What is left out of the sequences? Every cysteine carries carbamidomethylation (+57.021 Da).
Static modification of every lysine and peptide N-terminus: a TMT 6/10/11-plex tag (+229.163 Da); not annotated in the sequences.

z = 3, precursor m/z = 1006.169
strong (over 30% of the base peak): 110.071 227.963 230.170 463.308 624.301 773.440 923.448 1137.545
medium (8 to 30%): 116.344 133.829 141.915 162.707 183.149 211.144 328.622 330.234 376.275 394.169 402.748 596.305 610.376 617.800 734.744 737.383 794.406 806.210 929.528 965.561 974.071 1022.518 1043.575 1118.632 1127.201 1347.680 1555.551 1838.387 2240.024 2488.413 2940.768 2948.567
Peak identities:
- 376.275: y1 +K
- 463.308: y2 +S
- 610.376: y3 +F
- 773.440: y4 +Y
- 929.528: y6 +GV
- 1043.575: y7 +N
- 624.301: b3 +SFC
- 737.383: b4 +I
- 794.406: b5 +G
- 923.448: b6 +E
- 1022.518: b7 +V
- 1137.545: b8 +D
- 1347.680: b10 +PI
- 596.305: a3
- 183.149: int PI-CO
- 211.144: int PI
- 110.071: imm. H
- 230.170: tag ion
Proposed peptides:
* SFCIGEVDPIISCEHNGVYFSK (firm)
Elemental formula: C129[13C]8H208N30[15N]2O40S2
Share of listed intensity explained: 67%
Bonds covered: 13 of 21
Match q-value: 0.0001
Protein: RE01730p (Swim, Q7JWQ7)
Position in protein: 79-100
Residues the ladder does not order: S1-C3, P9-I10, I11-H15, G17-V18

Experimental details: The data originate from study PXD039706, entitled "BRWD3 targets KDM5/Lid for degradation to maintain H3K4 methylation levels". The sample was taken from Drosophila melanogaster. Experimental condition: material: embryos; time: 18-24 h after egg laying; extract: anti-HA immunoprecipitation; mixed conditions: BRWD3-HA IP and Oregon-R control IP, 3 replicates each. Proteolysis was carried out with trypsin. For these measurements the instrument was Orbitrap Fusion and fragmentation was done by HCD.